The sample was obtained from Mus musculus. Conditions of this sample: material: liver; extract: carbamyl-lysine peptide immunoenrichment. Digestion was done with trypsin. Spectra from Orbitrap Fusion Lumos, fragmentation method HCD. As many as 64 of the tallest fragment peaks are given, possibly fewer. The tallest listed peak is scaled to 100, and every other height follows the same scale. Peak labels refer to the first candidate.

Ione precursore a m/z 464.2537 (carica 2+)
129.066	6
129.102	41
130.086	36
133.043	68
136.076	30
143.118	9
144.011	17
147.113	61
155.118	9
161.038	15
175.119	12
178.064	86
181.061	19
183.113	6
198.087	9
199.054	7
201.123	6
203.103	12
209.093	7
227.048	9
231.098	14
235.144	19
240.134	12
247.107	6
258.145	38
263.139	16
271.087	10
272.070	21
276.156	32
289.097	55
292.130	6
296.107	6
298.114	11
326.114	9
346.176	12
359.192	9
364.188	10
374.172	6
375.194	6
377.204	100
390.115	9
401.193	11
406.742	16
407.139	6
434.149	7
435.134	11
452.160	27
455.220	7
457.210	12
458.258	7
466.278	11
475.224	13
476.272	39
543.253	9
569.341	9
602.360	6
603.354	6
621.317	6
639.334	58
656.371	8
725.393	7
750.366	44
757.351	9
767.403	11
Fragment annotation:
mz,ion
377.204,b7 2+
406.742,y7 2+
175.119,y1
569.341,y5
543.253,b5
656.371,y6
Assignment: DRSPSPLR
Match probability: 98%
Competing matches: none close
PTMs: none
Formula: C38H66N14O13
Precursor mass error: -0.6 ppm
Intensity explained: 13%
Backbone bonds with an ion: 5 of 7
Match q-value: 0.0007
Neutral mass: 926.493 Da